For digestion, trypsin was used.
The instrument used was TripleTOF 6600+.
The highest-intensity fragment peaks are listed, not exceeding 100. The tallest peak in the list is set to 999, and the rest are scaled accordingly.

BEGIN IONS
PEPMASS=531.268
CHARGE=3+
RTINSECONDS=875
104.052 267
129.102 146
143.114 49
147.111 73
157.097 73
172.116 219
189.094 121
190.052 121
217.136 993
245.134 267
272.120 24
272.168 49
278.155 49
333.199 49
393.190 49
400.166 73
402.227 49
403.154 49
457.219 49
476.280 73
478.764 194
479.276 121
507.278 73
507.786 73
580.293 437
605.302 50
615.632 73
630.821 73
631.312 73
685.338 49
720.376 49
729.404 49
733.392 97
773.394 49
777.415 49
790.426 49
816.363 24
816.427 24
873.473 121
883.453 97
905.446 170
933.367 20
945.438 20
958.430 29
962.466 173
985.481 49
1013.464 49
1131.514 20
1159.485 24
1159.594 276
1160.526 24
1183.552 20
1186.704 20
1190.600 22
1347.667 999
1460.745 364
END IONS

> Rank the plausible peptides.
MISTPEEAKELSEK - 99%

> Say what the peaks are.
m/z 147.11: y1
m/z 476.28: y4
m/z 605.30: y5
m/z 1159.59: y10
m/z 580.29: y10²⁺
m/z 630.82: y11²⁺
m/z 1347.67: y12
m/z 1460.75: y13
m/z 245.13: b2
m/z 129.10: y1-H2O
m/z 217.14: a2
m/z 104.05: imm(M)